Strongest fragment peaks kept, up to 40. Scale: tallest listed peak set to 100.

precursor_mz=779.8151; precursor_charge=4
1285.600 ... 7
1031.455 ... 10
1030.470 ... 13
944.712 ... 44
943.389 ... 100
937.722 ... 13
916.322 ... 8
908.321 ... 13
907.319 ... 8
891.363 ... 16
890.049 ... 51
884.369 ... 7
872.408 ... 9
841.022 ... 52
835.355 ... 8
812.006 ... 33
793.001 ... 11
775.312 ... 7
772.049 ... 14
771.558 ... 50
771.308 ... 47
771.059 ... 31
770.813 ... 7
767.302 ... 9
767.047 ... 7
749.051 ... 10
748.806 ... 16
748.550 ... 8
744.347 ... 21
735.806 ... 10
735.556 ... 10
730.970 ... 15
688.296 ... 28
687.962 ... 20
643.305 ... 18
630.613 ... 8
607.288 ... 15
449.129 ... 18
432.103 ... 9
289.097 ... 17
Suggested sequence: C[Carbamidomethyl]QC[Carbamidomethyl]FSGWEGDRC[Carbamidomethyl]QC[Carbamidomethyl]PSASAQHC[Carbamidomethyl]VNSK
Assignment confidence: 99%
PTMs: carbamidomethylation on C1, carbamidomethylation on C3, carbamidomethylation on C12, carbamidomethylation on C14 and carbamidomethylation on C22
Chemical formula: C123H186N42O44S5
Precursor mass error: +3.2 ppm
Bonds covered: 13 of 25
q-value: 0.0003
Observed mass: 3115.231 Da
Marked peaks:
m/z 943.389: y24+++
m/z 841.022: y22+++
m/z 890.049: y23+++
m/z 812.006: y21+++
m/z 688.296: y18+++ isotope
m/z 744.347: y6
m/z 687.962: y18+++
m/z 643.305: y12++
m/z 449.129: b3
m/z 289.097: b2
m/z 730.970: y19+++
m/z 607.288: y5
m/z 1030.470: y9
m/z 908.321: b7-H2O
m/z 793.001: y20+++
m/z 432.103: b3-NH3
m/z 872.408: y7
m/z 907.319: b14-H2O++
m/z 630.613: y16+++
m/z 916.322: b14++
m/z 1285.600: y12
m/z 775.312: prec-H2O++++

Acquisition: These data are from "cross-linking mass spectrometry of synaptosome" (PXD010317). Derived from Mus musculus. Cross-linking mass spectrometry with the MS-cleavable cross-linker DSSO was used to map protein-protein interactions and complex architecture in synaptosome and microsome fractions from mouse hippocampus and cerebellum. Each preparation was fractionated by strong cation exchange and the later, higher-charged fractions were analysed by LC-MS. Synaptosomes/microsomes isolated by sucrose-gradient centrifugation, cross-linked with 1 mM DSSO, reduced, alkylated, Lys-C/trypsin digested, SCX fractionated; C18 reversed-phase LC on Orbitrap with CID-MS2-MS3-ETD-MS2 acquisition. The sample: run type: fraction series; strain: C57BL/6; material: cerebellum; extract: synaptosome fraction; treatment: DSSO cross-linking; fraction: SCX fraction 19. The enzyme used for digestion was trypsin. The mass spectrometer used was LTQ Orbitrap Elite, with CID as the fragmentation method.